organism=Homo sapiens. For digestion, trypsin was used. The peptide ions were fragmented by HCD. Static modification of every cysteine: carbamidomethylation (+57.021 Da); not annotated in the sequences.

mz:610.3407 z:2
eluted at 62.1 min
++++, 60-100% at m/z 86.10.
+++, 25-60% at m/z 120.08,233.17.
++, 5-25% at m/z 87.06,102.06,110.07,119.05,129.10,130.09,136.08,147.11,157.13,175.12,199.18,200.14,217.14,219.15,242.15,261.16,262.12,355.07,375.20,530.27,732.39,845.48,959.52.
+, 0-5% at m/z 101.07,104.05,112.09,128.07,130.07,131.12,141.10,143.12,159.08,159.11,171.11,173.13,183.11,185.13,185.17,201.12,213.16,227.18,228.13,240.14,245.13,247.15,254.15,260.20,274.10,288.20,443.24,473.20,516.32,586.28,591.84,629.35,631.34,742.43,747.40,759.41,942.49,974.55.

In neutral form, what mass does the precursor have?
The m/z less the proton mass (1.00728), all multiplied by 2, is 1218.667 Da.

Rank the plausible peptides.
1. IFNITDNAAIK (near certain, 99%)

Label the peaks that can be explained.
mz,ion
147.11,y1
260.20,y2
516.32,y5
631.34,y6
732.39,y7
845.48,y8
959.52,y9
261.16,b2
375.20,b3
129.10,y1-H2O
130.09,y1-NH3
942.49,y9-NH3
233.17,a2
157.13,internal AI-CO
185.13,internal AI
200.14,internal NI-CO
228.13,internal NI
262.12,internal FN
86.10,Imm-L/I
87.06,Imm-N
120.08,Imm-F

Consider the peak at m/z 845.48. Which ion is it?
m/z 845.48, ion y8, the last 8 residues (ITDNAAIK), charge 1+.

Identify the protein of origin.
Large ribosomal subunit protein uL3m (MRPL3, P09001), residues 178 to 188.